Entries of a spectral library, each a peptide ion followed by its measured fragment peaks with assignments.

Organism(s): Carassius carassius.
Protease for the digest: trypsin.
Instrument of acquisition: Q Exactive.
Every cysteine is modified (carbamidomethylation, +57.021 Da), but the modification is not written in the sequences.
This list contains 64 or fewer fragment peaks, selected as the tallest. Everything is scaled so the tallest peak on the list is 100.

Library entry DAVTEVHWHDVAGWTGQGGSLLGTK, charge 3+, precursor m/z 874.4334
159.078 7 a2
159.092 23 imm(W)
162.478 5
162.531 11
167.087 3
182.443 3
183.148 4
187.071 26 b2
258.145 5 a3
286.140 9 b3
287.751 5
305.182 7 y3
321.130 49
324.144 6 int. HW
418.265 11 y4
418.645 11
448.221 13
456.534 6
462.259 6
529.466 7
546.830 10
569.805 6
631.298 5
645.302 31 b11 2+
650.154 27
675.402 12 y7
687.331 9
709.322 11 b13 2+
709.827 24
727.335 7
732.426 36 y8
733.439 9
756.941 10
757.425 27
788.867 1
792.378 8
830.376 10
842.066 13
842.403 72
853.381 10
896.381 13
917.502 100 y10
1004.489 13
1005.477 11
1018.553 59 y11
1019.543 12
1190.516 77 b10
1191.541 10
1204.649 11
1261.642 17 y13
1360.630 43 b12
1575.740 32
1891.879 26
2032.965 31
Posterior probability: 0.99